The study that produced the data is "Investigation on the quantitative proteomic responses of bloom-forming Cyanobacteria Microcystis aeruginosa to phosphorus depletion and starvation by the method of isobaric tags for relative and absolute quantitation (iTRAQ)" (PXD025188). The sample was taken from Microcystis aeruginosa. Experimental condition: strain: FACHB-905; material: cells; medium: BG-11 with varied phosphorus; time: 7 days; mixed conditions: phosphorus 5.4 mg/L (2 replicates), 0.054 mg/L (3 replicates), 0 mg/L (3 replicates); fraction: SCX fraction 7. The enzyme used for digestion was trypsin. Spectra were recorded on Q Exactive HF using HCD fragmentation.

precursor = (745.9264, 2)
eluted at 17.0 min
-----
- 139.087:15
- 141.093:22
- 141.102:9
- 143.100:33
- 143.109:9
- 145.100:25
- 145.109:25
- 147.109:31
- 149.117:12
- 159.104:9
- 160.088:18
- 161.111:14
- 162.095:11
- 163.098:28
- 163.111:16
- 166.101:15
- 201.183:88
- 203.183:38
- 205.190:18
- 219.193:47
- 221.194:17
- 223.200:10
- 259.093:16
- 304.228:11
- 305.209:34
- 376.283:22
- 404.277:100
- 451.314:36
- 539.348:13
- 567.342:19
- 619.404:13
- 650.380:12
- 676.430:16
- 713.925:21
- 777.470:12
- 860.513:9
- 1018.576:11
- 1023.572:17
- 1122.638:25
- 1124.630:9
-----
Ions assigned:
  451.314 y(1) +K(itraq8)
  619.404 y(3) +PA
  676.430 y(4) +G
  777.470 y(5) +T
  404.277 b(1) +(itraq8)-V
  567.342 b(2) +Y
  860.513 y(6)-CH4SO
  1023.572 y(7)-CH4SO
  650.380 b(3)-CH4SO
  376.283 a(1)
  539.348 a(2)
  713.925 prec-CH4SO(2+)
  305.209 intact tag
ID: (itraq8)-VYM(ox)TGPAK(itraq8)
ID confidence: secure, 99%
Mods: an iTRAQ 8-plex tag on the N-terminus, oxidation on M3 and an iTRAQ 8-plex tag on K8 | Chemical formula: C53[13C]14H111N15[15N]2O18S | Calculated mass: 1489.8424 Da | Backbone bonds with an ion: 6 of 7 | Measured neutral mass: 1489.838 Da | Residues whose order the peaks leave open: P6-A7